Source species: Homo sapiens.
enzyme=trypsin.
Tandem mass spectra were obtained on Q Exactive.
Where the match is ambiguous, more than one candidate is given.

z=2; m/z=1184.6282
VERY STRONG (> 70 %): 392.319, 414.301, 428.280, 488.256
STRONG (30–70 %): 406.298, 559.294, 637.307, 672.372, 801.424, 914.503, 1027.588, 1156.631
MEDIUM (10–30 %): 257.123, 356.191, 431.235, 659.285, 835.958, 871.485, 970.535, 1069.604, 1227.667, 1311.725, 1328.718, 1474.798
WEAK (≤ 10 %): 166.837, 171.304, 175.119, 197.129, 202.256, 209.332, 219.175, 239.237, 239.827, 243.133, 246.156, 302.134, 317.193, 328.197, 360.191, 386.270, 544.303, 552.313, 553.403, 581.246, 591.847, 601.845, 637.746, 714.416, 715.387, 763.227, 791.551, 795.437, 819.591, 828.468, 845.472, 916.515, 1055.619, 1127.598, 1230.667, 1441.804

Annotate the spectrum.
175.119: y1 +R, 246.156: y2 +A, 317.193: y3 +A, 431.235: y4 +N, 488.256: y5 +G, 559.294: y6 +A, 672.372: y7 +L, 801.424: y8 +E, 914.503: y9 +L, 1027.588: y10 +I, 1156.631: y11 +E, 1227.667: y12 +A, 257.123: internal NAA, 356.191: internal LAGN

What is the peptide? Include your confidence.
YM[Oxidation]AAVIEYLAAEILELAGNAAR (confidence 90%)

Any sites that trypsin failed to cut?
It has none.

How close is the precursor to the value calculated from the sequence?
Theoretical m/z 1184.6145; mass error +11.6 ppm.